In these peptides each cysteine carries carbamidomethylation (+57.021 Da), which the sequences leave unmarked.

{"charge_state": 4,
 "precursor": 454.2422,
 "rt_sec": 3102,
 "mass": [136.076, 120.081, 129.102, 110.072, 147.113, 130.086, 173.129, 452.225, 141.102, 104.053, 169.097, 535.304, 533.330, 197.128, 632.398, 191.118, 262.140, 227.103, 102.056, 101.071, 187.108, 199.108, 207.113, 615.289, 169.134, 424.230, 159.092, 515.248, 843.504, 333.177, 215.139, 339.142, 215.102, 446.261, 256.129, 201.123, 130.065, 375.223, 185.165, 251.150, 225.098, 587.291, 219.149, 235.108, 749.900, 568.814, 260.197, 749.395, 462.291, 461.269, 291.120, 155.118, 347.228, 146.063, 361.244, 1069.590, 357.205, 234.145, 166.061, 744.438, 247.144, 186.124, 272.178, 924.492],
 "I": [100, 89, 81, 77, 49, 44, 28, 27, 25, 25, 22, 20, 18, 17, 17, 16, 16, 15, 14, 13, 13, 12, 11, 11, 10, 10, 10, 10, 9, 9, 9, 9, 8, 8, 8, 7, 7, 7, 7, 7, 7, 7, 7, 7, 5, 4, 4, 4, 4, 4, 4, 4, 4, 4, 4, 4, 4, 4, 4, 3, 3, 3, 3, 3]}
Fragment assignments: y1 +K 147.113, y2 +D 262.140, y3 +L 375.223, y6 +NRV 744.438, y7 +V 843.504, y9 +PE 1069.590, y9^2 535.304, y9^3 357.205, b2 +VD 215.102, b5 +GKD 515.248, y1-H2O 129.102, y1-NH3 130.086, a2 187.108, imm. E 102.056, imm. M 104.053
Interpretation: VDGKDVMPEVNRVLDK (99%)
Chemical formula: C77H132N22O26S; Theoretical neutral mass: 1812.9404 Da; Precursor error: -0.4 ppm; Matched intensity: 31%; Residues the ladder does not order: V1-D2, G3-D5, V6-M7, P8-E9, N11-V13

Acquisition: The biological material was derived from Mus musculus. Recorded for this sample: fraction: SAX fraction pH 3. Enzyme: trypsin. Frag. method: HCD.